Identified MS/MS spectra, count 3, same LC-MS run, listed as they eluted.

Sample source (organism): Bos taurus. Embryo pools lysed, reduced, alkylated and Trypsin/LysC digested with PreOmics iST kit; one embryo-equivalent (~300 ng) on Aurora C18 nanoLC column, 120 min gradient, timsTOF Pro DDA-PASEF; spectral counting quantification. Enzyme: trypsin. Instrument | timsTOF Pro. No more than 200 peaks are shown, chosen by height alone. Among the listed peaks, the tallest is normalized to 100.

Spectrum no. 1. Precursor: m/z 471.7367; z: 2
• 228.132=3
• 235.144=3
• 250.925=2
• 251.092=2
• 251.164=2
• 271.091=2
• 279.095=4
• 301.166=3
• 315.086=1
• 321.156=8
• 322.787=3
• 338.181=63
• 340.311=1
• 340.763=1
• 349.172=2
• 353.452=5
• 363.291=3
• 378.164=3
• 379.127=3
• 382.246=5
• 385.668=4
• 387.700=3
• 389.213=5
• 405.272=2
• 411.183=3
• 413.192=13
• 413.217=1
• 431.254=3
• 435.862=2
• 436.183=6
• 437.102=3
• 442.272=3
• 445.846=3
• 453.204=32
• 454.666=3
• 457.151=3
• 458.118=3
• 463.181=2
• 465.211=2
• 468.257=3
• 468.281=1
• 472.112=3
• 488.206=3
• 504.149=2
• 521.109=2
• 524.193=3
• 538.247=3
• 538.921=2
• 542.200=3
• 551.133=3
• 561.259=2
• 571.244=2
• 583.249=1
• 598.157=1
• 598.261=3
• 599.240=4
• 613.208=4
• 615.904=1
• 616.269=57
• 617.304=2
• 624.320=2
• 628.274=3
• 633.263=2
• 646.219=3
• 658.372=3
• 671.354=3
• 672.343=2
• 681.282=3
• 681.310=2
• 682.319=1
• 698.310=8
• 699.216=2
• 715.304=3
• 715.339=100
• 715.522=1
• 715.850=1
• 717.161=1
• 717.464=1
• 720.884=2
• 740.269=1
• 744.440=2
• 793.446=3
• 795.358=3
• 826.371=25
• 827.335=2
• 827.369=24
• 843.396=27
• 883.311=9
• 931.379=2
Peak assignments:
338.181: y2 +YR
453.204: y3 +D
616.269: y4 +Y
715.339: y5 +V
843.396: y6 +Q
228.132: b2 +VQ
321.156: y2-NH3
436.183: y3-NH3
598.261: y4-H2O
599.240: y4-NH3
698.310: y5-NH3
349.172: y5-H2O++
826.371: y6-NH3
413.192: y6-H2O++
279.095: int YD
378.164: int VYD
827.369: y6-NH3 isotope
Top hit: VQVYDYR
ID confidence: 0.99

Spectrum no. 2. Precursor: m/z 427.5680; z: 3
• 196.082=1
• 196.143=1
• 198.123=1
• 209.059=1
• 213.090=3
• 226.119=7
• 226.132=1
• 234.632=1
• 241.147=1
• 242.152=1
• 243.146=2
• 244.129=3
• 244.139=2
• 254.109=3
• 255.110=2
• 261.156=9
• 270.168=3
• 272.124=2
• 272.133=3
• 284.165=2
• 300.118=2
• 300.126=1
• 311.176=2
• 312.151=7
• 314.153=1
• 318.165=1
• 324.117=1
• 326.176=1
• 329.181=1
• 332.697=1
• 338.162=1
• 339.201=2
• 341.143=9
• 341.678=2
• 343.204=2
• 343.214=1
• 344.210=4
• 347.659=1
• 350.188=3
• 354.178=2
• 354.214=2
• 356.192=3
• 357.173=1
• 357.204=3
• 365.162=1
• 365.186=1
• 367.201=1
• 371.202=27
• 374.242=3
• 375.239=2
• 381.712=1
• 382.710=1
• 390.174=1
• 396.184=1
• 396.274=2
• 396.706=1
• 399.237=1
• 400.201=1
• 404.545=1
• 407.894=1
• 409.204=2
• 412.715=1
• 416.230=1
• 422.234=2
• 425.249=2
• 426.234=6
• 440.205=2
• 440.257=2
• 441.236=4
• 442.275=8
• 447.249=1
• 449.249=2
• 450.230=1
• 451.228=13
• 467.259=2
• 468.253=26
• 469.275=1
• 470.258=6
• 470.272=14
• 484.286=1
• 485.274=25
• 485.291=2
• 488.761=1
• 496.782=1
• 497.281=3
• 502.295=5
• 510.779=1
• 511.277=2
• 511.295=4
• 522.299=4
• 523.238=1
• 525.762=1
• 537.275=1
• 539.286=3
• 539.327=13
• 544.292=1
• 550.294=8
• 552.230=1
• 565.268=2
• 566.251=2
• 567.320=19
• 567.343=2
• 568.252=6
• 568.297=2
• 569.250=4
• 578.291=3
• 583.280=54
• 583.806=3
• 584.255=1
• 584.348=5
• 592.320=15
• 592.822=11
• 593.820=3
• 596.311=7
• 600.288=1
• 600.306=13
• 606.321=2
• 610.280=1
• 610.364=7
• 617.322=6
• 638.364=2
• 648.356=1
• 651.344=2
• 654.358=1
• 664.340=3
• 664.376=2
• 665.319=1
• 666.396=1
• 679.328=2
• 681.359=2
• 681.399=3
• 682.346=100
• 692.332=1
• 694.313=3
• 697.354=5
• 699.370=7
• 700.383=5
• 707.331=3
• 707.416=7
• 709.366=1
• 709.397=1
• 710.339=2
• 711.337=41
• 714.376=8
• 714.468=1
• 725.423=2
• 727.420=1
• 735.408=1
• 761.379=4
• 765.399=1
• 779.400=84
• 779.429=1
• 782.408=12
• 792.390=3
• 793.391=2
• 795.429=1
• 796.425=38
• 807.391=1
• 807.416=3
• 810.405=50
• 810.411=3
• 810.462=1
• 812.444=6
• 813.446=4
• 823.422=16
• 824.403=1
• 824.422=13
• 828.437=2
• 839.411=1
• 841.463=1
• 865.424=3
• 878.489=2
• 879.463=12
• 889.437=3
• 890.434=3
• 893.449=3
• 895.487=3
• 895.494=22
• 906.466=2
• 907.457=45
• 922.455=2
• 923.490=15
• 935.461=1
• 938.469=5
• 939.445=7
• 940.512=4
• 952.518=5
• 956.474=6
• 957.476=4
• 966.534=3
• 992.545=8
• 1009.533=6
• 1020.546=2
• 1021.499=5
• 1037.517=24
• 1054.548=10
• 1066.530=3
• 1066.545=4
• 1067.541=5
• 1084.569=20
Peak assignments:
261.156: y2 +NK
374.242: y3 +L
502.295: y4 +Q
617.322: y5 +D
714.376: y6 +P
485.274: y8++ +RV
1084.569: y9 +D
592.320: y10++ +V
312.151: b3 +PVD
468.253: b4 +R
234.632: b4++
567.320: b5 +V
284.165: b5++
664.376: b6 +P
779.400: b7 +D
907.457: b8 +Q
1020.546: b9 +L
510.779: b9++
243.146: y2-H2O
244.129: y2-NH3
484.286: y4-H2O
600.288: y5-NH3
697.354: y6-NH3
795.429: y7-H2O
952.518: y8-NH3
1066.545: y9-H2O
1067.541: y9-NH3
583.806: y10-NH3++
451.228: b4-NH3
226.119: b4-NH3++
550.294: b5-NH3
889.437: b8-H2O
890.434: b8-NH3
440.257: a4
539.327: a5
879.463: a8
992.545: a9
341.143: int PDQ
356.192: int QLN
357.173: int DQL
371.202: int VDR
470.272: int VDRV
592.822: y10++ isotope
Top hit: PVDRVPDQLNK
ID confidence: 0.99

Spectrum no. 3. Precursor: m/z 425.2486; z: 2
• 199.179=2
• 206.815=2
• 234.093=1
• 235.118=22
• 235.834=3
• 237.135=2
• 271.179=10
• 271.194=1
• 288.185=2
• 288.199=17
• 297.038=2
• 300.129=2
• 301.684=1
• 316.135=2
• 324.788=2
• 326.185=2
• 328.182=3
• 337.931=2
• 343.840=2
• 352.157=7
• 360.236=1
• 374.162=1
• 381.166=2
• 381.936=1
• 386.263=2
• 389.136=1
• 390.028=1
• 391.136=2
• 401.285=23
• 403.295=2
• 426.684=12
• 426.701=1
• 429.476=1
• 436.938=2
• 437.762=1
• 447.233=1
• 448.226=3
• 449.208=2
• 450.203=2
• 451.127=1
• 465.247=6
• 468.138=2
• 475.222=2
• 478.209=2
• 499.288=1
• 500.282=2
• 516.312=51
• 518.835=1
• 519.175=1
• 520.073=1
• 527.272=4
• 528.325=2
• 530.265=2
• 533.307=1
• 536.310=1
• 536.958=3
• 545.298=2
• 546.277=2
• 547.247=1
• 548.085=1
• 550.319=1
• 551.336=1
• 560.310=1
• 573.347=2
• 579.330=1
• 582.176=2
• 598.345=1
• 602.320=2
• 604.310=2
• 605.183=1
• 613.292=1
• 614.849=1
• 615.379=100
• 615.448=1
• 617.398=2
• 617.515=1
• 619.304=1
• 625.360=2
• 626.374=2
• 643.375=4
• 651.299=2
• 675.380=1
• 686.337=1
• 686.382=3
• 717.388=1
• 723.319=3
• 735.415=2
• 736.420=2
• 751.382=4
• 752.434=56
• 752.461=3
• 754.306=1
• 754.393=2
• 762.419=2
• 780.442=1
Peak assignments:
288.199: y2 +IR
401.285: y3 +I
516.312: y4 +D
615.379: y5 +V
752.434: y6 +H
235.118: b2 +PH
449.208: b4 +VD
675.380: b6 +II
271.179: y2-NH3
499.288: y4-NH3
598.345: y5-NH3
735.415: y6-NH3
237.135: int HV
328.182: int VDI
352.157: int HVD
Top hit: PHVDIIR
ID confidence: 0.98